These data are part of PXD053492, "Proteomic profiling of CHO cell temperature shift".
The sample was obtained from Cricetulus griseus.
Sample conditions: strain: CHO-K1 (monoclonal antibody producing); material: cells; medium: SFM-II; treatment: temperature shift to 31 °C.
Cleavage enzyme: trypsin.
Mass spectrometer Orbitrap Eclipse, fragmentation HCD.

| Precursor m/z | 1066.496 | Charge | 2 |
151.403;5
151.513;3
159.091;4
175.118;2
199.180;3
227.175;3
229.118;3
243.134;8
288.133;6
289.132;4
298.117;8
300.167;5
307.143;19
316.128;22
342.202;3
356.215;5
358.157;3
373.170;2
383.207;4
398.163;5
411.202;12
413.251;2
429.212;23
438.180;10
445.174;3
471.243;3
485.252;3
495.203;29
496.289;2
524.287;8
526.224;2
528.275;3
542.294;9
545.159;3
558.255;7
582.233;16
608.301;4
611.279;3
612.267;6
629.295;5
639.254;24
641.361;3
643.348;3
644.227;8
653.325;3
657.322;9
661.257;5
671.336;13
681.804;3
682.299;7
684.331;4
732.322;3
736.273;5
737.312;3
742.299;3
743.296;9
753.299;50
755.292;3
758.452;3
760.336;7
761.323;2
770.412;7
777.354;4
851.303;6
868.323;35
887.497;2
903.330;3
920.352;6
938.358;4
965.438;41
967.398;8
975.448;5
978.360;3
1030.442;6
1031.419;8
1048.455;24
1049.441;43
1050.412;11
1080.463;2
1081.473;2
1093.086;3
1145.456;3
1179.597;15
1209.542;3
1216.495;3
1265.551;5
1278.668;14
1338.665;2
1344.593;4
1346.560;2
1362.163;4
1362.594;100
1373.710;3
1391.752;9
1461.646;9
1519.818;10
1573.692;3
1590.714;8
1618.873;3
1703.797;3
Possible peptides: {"EWLIEVPGGADPMEDQFAK": "99%"}
PTMs: none
Chemical formula: C96H142N22O31S
Calculated mass: 2130.9932 Da
Share of listed intensity explained: 37%
Matched peaks: 1362.59 is y13, 965.44 is y8, 429.21 is b3, 316.13 is b2, 671.34 is b5, 411.20 is b3-H2O, 1461.65 is y14, 542.29 is b4, 524.29 is b4-H2O, 298.12 is b2-H2O, 1590.71 is y15, 770.41 is b6, 288.13 is a2, 356.22 is int(LIE), 1265.55 is y12, 398.16 is int(PGGAD), 159.09 is imm W, 1344.59 is y13-H2O, 608.30 is y5, 342.20 is int(IEV), 643.35 is a5, 681.80 is y13 2+, 653.33 is b5-H2O, 1703.80 is y16, 1573.69 is y15-NH3, 1081.47 is y9 isotope, 413.25 is int(WLI), 1080.46 is y9